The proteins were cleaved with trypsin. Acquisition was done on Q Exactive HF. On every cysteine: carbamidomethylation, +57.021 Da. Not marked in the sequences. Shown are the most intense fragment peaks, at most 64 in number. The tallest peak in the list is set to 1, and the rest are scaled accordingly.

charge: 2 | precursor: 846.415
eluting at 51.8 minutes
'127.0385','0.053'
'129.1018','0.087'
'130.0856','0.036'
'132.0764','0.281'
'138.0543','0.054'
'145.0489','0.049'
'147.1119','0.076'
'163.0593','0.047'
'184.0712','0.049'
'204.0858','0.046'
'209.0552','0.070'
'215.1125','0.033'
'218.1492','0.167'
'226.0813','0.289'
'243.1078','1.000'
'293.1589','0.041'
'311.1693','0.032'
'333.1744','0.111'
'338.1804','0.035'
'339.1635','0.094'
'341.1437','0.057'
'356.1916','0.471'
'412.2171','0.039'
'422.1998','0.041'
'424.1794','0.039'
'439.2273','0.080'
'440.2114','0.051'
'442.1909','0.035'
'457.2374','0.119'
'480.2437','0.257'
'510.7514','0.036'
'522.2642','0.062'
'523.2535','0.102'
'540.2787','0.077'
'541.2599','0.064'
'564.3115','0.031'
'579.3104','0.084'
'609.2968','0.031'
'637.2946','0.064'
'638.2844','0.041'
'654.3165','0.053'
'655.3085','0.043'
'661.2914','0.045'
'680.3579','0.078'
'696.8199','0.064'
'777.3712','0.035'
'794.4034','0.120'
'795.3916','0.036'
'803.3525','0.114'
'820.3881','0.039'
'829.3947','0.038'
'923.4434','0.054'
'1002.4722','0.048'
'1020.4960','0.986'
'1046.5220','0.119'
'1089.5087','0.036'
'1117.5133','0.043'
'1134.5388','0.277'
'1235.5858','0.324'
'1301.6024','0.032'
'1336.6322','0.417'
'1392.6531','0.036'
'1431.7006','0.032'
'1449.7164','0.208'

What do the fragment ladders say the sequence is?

The precursor at m/z 846.415, charge 2+, has a neutral mass of 1690.815 Da.

y ladder, read from the C-terminal end, beginning with water plus a proton (19.018):
y1 147.1119: +128.0941 = K
y2 218.1492: +71.0373 = A
y3 333.1744: +115.0252 = D
y4 480.2437: +147.0693 = F
y5 579.3104: +99.0667 = V
y6 680.3579: +101.0475 = T
y7 794.4034: +114.0455 = N
y8 923.4434: +129.0400 = E
y9 1020.4960: +97.0526 = P
y10 1134.5388: +114.0428 = N
y11 1235.5858: +101.0470 = T
y12 1336.6322: +101.0464 = T
y13 1449.7164: +113.0842 = L/I
The gap from the last y ion to the whole peptide (MH+) is 242.11, which corresponds to a gap (could be N + Q, in either order)

b ladder, starting at 1.007 for a proton, read from the N-terminus:
b2 243.1078: +242.1005 = a gap (could be N + Q, in either order)
b3 356.1916: +113.0838 = L/I
b4 457.2374: +101.0458 = T

These singly charged ions give only part of the sequence: <242.1005>LTTNPENTVFDAK. L stands for leucine or isoleucine, which have the same mass.

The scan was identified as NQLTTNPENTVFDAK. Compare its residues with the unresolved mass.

NQ accounts for the 242.1005 gap (calc. 242.102).
Its calculated mass is 1690.816 Da, and the precursor gives 1690.815.

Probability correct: 0.99
Peak annotations:
mz,ion
147.1119,y1
218.1492,y2
333.1744,y3
480.2437,y4
579.3104,y5
680.3579,y6
794.4034,y7
923.4434,y8
1020.4960,y9
510.7514,y9^2
1134.5388,y10
1235.5858,y11
1336.6322,y12
1449.7164,y13
243.1078,b2
356.1916,b3
457.2374,b4
129.1018,y1-H2O
130.0856,y1-NH3
777.3712,y7-NH3
1117.5133,y10-NH3
609.2968,y11-H2O^2
1431.7006,y13-H2O
226.0813,b2-NH3
338.1804,b3-H2O
339.1635,b3-NH3
439.2273,b4-H2O
440.2114,b4-NH3
540.2787,b5-H2O
541.2599,b5-NH3
654.3165,b6-H2O
655.3085,b6-NH3
215.1125,a2
341.1437,internal-NPE
442.1909,internal-TNPE